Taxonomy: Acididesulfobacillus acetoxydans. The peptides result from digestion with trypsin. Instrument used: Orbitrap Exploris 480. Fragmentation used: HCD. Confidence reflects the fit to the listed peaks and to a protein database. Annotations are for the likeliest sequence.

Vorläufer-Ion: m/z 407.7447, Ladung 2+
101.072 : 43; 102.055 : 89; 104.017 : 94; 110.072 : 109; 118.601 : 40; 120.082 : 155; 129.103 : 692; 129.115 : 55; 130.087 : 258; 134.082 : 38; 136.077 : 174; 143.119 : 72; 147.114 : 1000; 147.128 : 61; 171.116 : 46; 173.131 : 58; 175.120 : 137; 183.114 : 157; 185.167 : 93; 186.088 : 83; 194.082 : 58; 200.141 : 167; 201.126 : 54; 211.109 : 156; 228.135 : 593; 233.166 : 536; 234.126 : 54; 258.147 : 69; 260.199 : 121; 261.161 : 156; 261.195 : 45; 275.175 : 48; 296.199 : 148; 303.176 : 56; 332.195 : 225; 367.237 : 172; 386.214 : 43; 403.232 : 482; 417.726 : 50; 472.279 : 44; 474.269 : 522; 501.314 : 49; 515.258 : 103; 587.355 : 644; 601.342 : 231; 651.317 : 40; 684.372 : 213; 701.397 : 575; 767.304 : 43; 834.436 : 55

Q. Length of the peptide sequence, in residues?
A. A total of 8 residues.

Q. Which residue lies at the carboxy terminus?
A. Lysine, i.e. K.

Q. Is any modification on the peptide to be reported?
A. No reportable modification.

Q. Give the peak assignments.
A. 147.114 y1; 275.175 y2; 332.195 y3; 403.232 y4; 474.269 y5; 587.355 y6; 701.397 y7; 228.135 b2; 129.103 y1-18; 130.087 y1-17; 258.147 y2-17; 684.372 y7-17; 211.109 b2-17; 200.141 a2; 186.088 internal GQ; 101.072 immonium Q

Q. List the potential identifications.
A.
- LNLAAGQK: confident, 99%

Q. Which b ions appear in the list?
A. b2.

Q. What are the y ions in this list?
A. y1, y2, y3, y4, y5, y6 and y7.